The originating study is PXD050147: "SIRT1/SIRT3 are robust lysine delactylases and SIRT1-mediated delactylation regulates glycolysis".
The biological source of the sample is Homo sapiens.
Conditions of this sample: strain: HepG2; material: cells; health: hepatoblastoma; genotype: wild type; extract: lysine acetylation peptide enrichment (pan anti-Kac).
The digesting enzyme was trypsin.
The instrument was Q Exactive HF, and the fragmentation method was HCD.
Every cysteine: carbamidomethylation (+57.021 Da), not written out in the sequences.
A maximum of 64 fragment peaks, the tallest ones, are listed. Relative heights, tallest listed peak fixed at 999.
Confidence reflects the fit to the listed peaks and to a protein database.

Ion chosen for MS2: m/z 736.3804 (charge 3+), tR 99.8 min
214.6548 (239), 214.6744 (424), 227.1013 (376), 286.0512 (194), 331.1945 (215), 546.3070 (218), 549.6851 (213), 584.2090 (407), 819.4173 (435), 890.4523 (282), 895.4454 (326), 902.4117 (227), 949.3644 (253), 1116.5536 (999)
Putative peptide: IIDINYYPVPEACLSNK(+42.01)R [probable, 90%]
Modifications: acetylation on K17
Elemental formula: C99H155N25O30S
Monoisotopic mass: 2206.1092 Da
Error: +4.6 ppm
Explained intensity: 55%
Observed mass: 2206.119 Da
Residues whose order the peaks leave open: I1-Y7, P8-V9, P10-E11, C13-L14, S15-R18
Marked peaks: 227.1013: PE internal | 546.3070: y4 | 819.4173: y6 | 890.4523: y7 | 895.4454: b7 | 1116.5536: y9